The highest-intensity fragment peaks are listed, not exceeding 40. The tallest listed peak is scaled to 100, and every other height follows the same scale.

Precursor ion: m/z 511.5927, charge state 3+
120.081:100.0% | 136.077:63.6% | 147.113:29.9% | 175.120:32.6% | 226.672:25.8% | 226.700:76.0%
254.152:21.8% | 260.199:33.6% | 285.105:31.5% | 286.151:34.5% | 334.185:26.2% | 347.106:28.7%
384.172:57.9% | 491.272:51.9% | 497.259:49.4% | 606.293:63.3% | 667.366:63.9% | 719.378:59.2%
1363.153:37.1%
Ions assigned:
147.113 → y(1) +K
260.199 → y(2) +I
491.272 → y(4) +AC[+57.0215]
606.293 → y(5) +D
719.378 → y(6) +L
285.105 → b(2) +M[+15.9949]H
384.172 → b(3) +V
497.259 → b(4) +L
667.366 → b(6) +LG
334.185 → b(6)++
347.106 → internal DAC[+57.0215]
Ranking:
1. M[+15.9949]HVLLGM[+15.9949]LDAC[+57.0215]IK [very strong, 99%]
Modified residues: oxidation on M1, oxidation on M7 and carbamidomethylation on C11 | Formula: C65H113N17O19S3 | Monoisotopic mass: 1531.7561 Da | Error: +0.1 ppm | Share of listed intensity explained: 56% | Cleavages seen: 9 of 12 | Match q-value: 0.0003 | Protein match: Tyrosine-protein kinase BAZ1B (BAZ1B, Q9UIG0) | Location: 1165-1177 | Species: Homo sapiens | Neutral mass: 1531.756 Da

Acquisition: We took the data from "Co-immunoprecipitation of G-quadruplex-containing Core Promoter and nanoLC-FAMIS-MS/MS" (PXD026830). Taxonomy: Homo sapiens. Experimental condition: strain: HEK293T; material: nuclear extract; extract: pull-down with biotinylated G4-containing core promoter DNA; treatment: TMPyP4; dose: 20 µM. Protein digestion was performed with trypsin. Mass spectrometer: Orbitrap Exploris 480. Fragmentation method: HCD.